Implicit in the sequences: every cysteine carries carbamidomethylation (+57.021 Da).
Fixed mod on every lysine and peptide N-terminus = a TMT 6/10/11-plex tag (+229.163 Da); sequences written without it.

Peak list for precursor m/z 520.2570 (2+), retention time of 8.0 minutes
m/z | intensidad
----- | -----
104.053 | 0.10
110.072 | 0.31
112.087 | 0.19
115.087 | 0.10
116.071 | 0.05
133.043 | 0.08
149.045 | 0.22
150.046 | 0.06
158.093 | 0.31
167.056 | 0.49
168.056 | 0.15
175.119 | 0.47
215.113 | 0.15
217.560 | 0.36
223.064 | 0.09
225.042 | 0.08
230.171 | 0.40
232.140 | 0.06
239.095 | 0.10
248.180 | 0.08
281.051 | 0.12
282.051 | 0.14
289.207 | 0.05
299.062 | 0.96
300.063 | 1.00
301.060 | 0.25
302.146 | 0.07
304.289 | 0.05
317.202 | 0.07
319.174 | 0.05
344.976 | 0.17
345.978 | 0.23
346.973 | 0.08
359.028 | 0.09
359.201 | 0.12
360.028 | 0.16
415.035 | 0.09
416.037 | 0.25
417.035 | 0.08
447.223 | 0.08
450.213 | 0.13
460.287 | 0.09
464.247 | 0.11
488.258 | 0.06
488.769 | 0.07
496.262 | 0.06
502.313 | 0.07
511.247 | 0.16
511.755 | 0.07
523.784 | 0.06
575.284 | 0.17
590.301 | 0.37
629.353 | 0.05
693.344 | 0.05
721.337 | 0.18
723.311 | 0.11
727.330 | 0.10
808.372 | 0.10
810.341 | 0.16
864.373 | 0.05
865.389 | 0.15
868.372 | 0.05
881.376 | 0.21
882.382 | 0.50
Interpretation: SGSEMSGR (near certain)
Chemical formula: C37[13C]4H71N12[15N]O16S | Theoretical neutral mass: 1038.4967 Da | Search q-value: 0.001 | Precursor neutral mass: 1038.499 Da
Peak identities:
- Imm-M, 104.053
- Imm-R-17, 112.087
- y1-17, 158.093
- y1, 175.119
- y2-17, 215.113
- intact tag, 230.171
- y2, 232.140
- a1, 289.207
- y3-17, 302.146
- b1, 317.202
- y3, 319.174
- y4, 450.213
- prec-18^2, 511.247
- b4, 590.301
- a5, 693.344
- b5, 721.337
- y7, 723.311
- b6, 808.372
- b7, 865.389

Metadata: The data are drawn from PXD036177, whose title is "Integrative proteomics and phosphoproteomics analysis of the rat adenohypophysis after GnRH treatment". Sample source (organism): Rattus norvegicus. Recorded for this sample: material: adenohypophysis; multiplexed conditions: negative control and GnRH (gonadorelin) treated. The protease used was trypsin. The measurements used Q Exactive HF as the mass spectrometer and HCD for fragmentation.